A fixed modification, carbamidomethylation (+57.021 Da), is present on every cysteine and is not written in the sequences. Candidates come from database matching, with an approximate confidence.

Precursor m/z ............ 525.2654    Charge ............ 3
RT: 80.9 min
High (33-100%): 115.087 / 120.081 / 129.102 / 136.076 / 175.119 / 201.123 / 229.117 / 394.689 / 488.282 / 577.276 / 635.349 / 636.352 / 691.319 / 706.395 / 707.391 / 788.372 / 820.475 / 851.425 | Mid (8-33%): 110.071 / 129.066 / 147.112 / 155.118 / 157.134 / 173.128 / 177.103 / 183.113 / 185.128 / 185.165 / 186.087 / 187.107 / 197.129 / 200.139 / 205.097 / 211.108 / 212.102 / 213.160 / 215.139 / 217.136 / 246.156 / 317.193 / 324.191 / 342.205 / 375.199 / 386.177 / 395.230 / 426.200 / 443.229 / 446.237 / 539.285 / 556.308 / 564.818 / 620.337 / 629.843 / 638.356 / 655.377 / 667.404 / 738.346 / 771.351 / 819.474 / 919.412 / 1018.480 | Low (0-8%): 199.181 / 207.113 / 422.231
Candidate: GSANILVMPNMEAAR
Est. probability: 99%
Formula: C65H112N20O21S2 | Share of listed intensity explained: 29% | Protein match: NADP-dependent malic enzyme (maeB, P76558) | Position in protein: 690-704 | Organism: Escherichia coli | Neutral mass: 1572.774 Da
What each peak is: 175.119 (y1); 246.156 (y2); 317.193 (y3); 386.177 (y7-NH3++); 394.689 (y7++); 426.200 (b5-NH3); 443.229 (b5); 446.237 (y4); 539.285 (b6-NH3); 556.308 (b6); 577.276 (y5); 638.356 (b7-NH3); 655.377 (b7); 691.319 (y6); 771.351 (y7-NH3); 788.372 (y7); 919.412 (y8); 1018.480 (y9)
Likely interfering peptide: EVIAFLAER/2 at m/z 524.30, with 229.117 (b2); 342.205 (b3); 375.199 (y3); 488.282 (y4); 635.349 (y5); 819.474 (y7)

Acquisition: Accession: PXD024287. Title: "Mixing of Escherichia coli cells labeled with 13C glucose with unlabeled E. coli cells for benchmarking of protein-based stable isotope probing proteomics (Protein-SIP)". Taxon: Escherichia coli. The sample: strain: K-12; material: cell pellet; medium: M9 minimal medium with glucose. The protein sample was treated with trypsin for digestion. The measurements used Q Exactive Plus as the mass spectrometer and HCD for fragmentation.